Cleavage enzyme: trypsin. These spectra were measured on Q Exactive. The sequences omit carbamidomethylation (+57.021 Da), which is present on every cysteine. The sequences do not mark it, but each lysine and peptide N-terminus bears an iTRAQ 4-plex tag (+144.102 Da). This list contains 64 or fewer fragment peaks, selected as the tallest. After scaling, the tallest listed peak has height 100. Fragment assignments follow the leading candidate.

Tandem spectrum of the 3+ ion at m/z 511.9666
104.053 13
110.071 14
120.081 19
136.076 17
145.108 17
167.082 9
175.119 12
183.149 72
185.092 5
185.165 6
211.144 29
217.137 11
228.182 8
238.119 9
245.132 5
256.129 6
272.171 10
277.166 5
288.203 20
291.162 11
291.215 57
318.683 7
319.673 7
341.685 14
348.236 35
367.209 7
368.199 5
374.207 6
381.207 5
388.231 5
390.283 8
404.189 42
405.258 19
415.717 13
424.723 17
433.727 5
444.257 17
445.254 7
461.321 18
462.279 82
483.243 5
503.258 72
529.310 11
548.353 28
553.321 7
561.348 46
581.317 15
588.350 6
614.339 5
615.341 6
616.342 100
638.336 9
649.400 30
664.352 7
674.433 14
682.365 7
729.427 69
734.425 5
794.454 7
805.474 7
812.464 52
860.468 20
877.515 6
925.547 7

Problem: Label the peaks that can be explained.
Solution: 291.22 y1 +K | 405.26 y2 +N | 462.28 y3 +G | 561.35 y4 +V | 674.43 y5 +L | 805.47 y6 +M | 404.19 b3 +GSD | 503.26 b4 +V | 616.34 b5 +I | 729.43 b6 +I | 860.47 b7 +M | 388.23 y2-NH3 | 445.25 y3-NH3 | 588.35 a5 | 217.14 internal-IM-CO | 245.13 internal-IM | 104.05 M immonium | 145.11 whole tag

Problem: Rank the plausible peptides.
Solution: GSDVIIMLVGNK
Probability correct: 0.99

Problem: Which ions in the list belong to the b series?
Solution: b3, b4, b5, b6 and b7.

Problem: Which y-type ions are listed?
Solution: y1, y2, y3, y4, y5 and y6.

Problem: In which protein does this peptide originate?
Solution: Ras-related protein Rab-6A (Rab6a, P35279), residues 116 to 127 (other genes whose proteins hold it: 1).